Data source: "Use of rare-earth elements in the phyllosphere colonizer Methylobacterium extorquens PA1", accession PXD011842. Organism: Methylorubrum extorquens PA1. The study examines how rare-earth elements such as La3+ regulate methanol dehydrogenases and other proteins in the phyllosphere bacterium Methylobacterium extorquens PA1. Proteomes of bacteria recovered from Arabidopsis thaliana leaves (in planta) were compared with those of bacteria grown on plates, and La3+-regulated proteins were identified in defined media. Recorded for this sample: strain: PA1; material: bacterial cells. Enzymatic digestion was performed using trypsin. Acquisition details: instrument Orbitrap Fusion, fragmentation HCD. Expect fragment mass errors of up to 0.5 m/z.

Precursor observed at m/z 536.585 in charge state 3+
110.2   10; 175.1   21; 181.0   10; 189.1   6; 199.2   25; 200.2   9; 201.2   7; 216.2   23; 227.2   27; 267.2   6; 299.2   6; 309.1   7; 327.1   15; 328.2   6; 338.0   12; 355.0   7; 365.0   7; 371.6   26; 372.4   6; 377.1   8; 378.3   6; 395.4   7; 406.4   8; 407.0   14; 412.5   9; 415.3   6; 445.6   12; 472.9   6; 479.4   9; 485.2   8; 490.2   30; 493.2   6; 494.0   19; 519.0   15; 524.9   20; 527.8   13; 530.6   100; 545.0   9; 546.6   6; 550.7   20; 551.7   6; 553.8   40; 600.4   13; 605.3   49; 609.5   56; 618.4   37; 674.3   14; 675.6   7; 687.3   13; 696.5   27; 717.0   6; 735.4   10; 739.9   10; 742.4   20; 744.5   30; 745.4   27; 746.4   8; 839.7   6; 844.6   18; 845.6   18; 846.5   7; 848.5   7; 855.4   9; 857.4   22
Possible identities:
1. ESGVEHNLHDISDR: 99%
Molecular formula: C65H102N22O26
Backbone bonds with an ion: 10 of 13
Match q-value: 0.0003
Neutral mass: 1606.733 Da
Peak assignments: 110.2 is imm. H, 175.1 is y1, 377.1 is y3, 490.2 is y4, 530.6 is parent-H2O+++, 550.7 is b10-H2O++, 553.8 is y9++, 605.3 is y5, 609.5 is y10-H2O++, 618.4 is y10++, 696.5 is y12++, 739.9 is y13++, 742.4 is y6, 855.4 is y7